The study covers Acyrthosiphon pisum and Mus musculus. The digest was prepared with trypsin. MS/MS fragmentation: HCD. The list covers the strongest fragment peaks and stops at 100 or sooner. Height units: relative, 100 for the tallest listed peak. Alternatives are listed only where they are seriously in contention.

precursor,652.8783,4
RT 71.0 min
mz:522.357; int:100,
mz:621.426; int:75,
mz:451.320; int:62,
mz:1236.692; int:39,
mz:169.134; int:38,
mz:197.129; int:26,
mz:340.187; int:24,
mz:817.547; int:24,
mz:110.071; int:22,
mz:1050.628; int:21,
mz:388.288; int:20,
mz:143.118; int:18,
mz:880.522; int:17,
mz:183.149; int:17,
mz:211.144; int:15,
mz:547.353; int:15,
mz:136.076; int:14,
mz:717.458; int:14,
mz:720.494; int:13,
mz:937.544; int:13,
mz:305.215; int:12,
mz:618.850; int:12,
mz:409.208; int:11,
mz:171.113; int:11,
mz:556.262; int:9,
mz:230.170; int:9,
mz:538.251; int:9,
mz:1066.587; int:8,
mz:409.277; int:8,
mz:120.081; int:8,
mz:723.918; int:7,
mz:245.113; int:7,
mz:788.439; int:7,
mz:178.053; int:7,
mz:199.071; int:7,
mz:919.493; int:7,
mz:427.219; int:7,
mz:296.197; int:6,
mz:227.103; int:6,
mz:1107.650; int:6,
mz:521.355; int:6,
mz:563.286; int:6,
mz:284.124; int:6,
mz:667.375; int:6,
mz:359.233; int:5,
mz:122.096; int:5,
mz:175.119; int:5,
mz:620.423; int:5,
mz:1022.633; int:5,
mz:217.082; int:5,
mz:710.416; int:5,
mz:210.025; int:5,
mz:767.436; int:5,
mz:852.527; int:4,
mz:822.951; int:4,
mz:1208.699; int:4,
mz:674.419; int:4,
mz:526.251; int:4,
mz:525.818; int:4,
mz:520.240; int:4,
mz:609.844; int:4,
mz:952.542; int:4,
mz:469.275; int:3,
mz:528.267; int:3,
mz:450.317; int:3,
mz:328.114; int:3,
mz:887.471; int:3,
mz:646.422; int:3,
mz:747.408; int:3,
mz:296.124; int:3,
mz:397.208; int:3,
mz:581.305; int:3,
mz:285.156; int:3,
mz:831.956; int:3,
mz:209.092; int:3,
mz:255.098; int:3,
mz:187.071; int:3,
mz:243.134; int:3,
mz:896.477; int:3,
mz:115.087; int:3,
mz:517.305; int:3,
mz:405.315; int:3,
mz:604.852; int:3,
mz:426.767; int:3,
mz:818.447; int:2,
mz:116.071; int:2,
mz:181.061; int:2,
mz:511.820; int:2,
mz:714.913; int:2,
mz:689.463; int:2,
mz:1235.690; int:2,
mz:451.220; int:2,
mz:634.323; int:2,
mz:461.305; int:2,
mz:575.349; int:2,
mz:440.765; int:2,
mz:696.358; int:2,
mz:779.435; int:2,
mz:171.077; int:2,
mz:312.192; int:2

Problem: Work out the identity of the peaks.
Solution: y1 +K[+304.2071] at 451.320; y2 +A at 522.357; y3 +V at 621.426; y4 +V at 720.494; y5 +P at 817.547; y5^2 at 409.277; b2 +AV at 171.113; b3 +N at 285.156; b4 +K[+304.2071] at 717.458; b4^2 at 359.233; b5 +Y at 880.522; b5^2 at 440.765; b6 +G at 937.544; b6^2 at 469.275; b7 +I at 1050.628; b7^2 at 525.818; b8 +G at 1107.650; b9 +E at 1236.692; b9^2 at 618.850; b10^2 +P at 667.375; b11^2 +L at 723.918; b12^2 +E at 788.439; b13^2 +S at 831.956; b14^2 +E at 896.477; b9-H2O^2 at 609.844; b11-H2O^2 at 714.913; b12-H2O^2 at 779.435; b13-H2O^2 at 822.951; b14-H2O^2 at 887.471; a2 at 143.118; a4 at 689.463; a5 at 852.527; a7 at 1022.633; a9 at 1208.699; internal-PV-CO at 169.134; internal-PL-CO at 183.149; internal-GE at 187.071; internal-PV at 197.129; internal-ES-H2O at 199.071; internal-EP-H2O at 209.092; internal-PL at 211.144; internal-ES at 217.082; internal-EP at 227.103; internal-LE at 243.134; internal-GEP at 284.124; internal-PVV at 296.197; internal-EPL at 340.187; internal-IGEP at 397.208; internal-PLES at 427.219; internal-NK[+304.2071] at 547.353; internal-PLESE at 556.262; internal-VNK[+304.2071] at 646.422; internal-NK[+304.2071]Y at 710.416; internal-NK[+304.2071]YG at 767.436; imm Y at 136.076; whole tag at 305.215

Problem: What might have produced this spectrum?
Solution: {"AVNK[+304.2071]YGIGEPLESEPVVAK[+304.2071]": "99%"}

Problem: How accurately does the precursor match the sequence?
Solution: Calculated m/z 652.8765 implies an error of +2.8 ppm.

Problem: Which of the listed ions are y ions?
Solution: y1, y2, y3, y4 and y5.

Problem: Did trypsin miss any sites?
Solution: 1: after K4.